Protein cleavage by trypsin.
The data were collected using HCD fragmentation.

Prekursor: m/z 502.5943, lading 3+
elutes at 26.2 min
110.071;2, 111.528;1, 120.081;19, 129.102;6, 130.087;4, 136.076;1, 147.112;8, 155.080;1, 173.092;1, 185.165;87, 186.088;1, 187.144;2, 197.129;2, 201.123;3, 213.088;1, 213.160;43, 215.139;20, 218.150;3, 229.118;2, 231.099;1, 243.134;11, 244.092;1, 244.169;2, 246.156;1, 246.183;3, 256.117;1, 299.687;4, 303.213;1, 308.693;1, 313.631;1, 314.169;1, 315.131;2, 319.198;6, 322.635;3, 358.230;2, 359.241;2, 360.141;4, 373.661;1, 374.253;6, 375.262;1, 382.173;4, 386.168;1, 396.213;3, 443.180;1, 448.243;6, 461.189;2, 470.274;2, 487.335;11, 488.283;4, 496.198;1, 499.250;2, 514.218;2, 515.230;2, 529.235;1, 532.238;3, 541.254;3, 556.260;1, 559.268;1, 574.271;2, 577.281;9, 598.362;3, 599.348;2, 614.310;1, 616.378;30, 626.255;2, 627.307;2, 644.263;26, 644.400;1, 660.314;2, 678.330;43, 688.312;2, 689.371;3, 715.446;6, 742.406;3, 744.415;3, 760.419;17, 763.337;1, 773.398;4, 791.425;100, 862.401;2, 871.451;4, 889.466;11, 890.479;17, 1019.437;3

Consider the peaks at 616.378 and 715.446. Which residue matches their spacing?
The gap is 99.068, which matches valine (V), residue mass 99.068.

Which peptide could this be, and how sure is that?
ERNEDFVEIARK [99%]

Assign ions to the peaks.
imm F at 120.08, y1-H2O at 129.10, y1-NH3 at 130.09, y1 at 147.11, y4++ at 244.17, b4-H2O++ at 256.12, y5-H2O++ at 299.69, y2 at 303.21, y5++ at 308.69, b5-H2O++ at 313.63, int. EIA at 314.17, b5++ at 322.64, y6++ at 358.23, y3 at 374.25, int. EIAR at 470.27, y4 at 487.34, b4 at 529.24, y5-H2O at 598.36, y5-NH3 at 599.35, y5 at 616.38, b5-H2O at 626.26, b5 at 644.26, y6 at 715.45, b8 at 1019.44
Looks chimeric with: LVITEETAK, charge 2, m/z 502.29; its peaks: b2 at 213.16, y2 at 218.15, y3 at 319.20, y4 at 448.24, y5 at 577.28, y6 at 678.33, y8 at 890.48